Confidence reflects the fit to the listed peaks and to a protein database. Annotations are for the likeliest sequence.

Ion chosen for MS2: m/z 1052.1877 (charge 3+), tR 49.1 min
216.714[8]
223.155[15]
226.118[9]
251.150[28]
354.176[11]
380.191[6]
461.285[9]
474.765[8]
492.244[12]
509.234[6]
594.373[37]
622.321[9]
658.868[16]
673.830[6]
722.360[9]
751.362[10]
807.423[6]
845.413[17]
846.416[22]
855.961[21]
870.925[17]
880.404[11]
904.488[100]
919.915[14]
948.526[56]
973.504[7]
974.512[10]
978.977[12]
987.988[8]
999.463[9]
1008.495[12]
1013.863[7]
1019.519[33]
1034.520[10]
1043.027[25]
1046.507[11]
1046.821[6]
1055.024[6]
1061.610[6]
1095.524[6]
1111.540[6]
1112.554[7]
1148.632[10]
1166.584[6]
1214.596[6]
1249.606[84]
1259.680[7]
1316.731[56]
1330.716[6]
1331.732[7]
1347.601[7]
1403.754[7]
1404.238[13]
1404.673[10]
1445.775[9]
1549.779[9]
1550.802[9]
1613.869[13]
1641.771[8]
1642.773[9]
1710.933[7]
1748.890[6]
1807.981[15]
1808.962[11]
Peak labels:
- 223.155: a2
- 226.118: int(PQ)
- 251.150: b2
- 380.191: b3
- 474.765: y8^2
- 492.244: int(PPPAE)
- 509.234: b4
- 594.373: y5
- 622.321: b5
- 658.868: y12^2
- 673.830: b12-H3PO4^2
- 722.360: b13-H3PO4^2
- 751.362: b6
- 807.423: y15^2
- 855.961: y16^2
- 870.925: b16-H3PO4^2
- 880.404: b7
- 904.488: y17^2
- 919.915: b16^2
- 948.526: y8
- 1008.495: b8
- 1019.519: prec-H3PO4^3
- 1046.507: prec-NH3^3
- 1055.024: b20-H3PO4^2
- 1061.610: y9
- 1095.524: b9
- 1148.632: y10
- 1166.584: b10
- 1249.606: b11-H3PO4
- 1316.731: y12
- 1347.601: b11
- 1445.775: y13
- 1613.869: y15
- 1710.933: y16
- 1807.981: y17
Peptide: HLEELEEKSAT[+79.9663]PPPAEPASLPQEPPKPR
Confidence: 80%
Also possible: HLEELEEKS[+79.9663]ATPPPAEPASLPQEPPKPR (prob. 15%)
The peaks do not settle the modification site.

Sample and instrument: Source organism: Mus musculus. The sample: strain: NRAS-mutated mouse melanoma cells; material: cultured melanoma cells; medium: HAM F-12 with 10% fetal bovine serum; extract: anti-ARAF immunoprecipitation, on-bead tryptic digest. The protease used was trypsin. Spectra were acquired by HCD fragmentation; the instrument was Q Exactive HF-X.